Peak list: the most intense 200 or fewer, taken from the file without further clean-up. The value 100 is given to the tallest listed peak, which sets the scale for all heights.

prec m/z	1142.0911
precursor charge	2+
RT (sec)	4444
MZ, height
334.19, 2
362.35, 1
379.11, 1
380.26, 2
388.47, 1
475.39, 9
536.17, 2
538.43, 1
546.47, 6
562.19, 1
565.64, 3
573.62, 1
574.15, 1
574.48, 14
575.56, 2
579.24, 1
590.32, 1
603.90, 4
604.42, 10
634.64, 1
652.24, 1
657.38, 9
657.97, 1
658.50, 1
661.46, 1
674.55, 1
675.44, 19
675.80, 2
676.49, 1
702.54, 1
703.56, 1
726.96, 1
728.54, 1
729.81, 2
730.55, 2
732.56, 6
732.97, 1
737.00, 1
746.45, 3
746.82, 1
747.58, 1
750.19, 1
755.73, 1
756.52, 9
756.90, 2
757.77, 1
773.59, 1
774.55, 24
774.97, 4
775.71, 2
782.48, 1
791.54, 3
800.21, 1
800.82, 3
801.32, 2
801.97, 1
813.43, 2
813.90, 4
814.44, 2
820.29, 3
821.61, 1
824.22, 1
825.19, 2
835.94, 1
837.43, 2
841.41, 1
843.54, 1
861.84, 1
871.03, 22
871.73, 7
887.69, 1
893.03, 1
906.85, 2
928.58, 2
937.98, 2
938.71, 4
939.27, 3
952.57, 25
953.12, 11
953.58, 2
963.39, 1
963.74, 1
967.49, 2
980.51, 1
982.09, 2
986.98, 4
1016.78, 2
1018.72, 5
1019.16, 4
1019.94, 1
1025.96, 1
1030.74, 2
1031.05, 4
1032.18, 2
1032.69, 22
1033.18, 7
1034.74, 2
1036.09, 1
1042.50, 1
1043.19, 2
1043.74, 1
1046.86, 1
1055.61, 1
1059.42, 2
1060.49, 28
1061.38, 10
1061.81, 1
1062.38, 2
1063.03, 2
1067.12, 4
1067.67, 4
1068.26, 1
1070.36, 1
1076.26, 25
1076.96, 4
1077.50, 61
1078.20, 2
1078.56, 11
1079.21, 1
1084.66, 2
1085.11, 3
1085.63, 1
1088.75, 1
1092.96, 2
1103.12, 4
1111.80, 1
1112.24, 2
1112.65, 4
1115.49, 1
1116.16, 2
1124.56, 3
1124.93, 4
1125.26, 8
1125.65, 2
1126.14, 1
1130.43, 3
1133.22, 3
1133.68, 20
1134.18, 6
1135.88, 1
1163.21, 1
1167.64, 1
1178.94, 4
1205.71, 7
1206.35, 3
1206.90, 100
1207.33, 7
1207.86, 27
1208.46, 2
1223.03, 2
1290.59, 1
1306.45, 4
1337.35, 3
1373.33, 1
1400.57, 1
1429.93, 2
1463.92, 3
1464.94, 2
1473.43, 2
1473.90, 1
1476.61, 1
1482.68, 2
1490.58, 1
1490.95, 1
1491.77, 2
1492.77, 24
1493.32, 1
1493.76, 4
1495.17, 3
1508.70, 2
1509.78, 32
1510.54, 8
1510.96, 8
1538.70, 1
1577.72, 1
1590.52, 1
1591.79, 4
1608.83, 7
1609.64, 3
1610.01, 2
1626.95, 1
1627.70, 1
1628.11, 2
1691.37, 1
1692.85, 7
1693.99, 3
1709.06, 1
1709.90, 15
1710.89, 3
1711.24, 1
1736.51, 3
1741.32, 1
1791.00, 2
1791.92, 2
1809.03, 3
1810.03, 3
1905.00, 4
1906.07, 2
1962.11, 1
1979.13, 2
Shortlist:
  [TMTpro]-GLVTVK[TMTpro]PC[Carbamidomethyl]YNYC[Carbamidomethyl]SN (confidence 99%)
Modifications: a TMTpro tag on the N-terminus, a TMTpro tag on K6, carbamidomethylation on C8 and carbamidomethylation on C12; Elemental formula: C88[13C]14H161N21[15N]4O29S2; Explained intensity: 55%; Bonds covered: 11 of 13; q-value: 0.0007; Protein: Glypican-4 (GPC4, G7NRL5); Termini: one end was not made by the enzyme; Residues the ladder does not order: G1-L2, P7-C8
Fragment annotation: y3 380.26 | b2 475.39 | a3 546.47 | b3 574.48 | b3 iso1 575.56 | y5 657.38 | b4 675.44 | b5-H2O 756.52 | b5 774.55 | y6 820.29 | b10²⁺ 871.03 | b11²⁺ or y13-H2O²⁺ 952.57 | b12²⁺ 1032.69 | y8-NH3 1060.49 | y8-NH3 iso1 1061.38 | b13²⁺ 1076.26 | y8 1077.50 | precursor-H2O²⁺ 1133.22 | a6 1178.94 | b6 1206.90 | b8 1463.92 | b8 iso1 1464.94 | y9-NH3 1492.77 | y9 1509.78 | y10-NH3 1591.79 | y10 1608.83 | y10 iso1 1609.64 | y11-NH3 1692.85 | y11-NH3 iso1 1693.99 | y11 1709.90 | y11 iso1 1710.89 | y12-NH3 1791.92 | y12 1809.03 | y12 iso1 1810.03 | y13-NH3 1905.00 | y13-NH3 iso1 1906.07

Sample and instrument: The biological source of the sample is Macaca mulatta. Experimental condition: run type: fraction series; material: seminal fluid; mixed conditions: pre-THC, moderate THC, heavy THC and post-discontinuation samples plus pooled reference. The proteins were cleaved with trypsin. The spectra were recorded on Orbitrap Fusion. Fragment masses are of low resolution, good to about 0.5 m/z.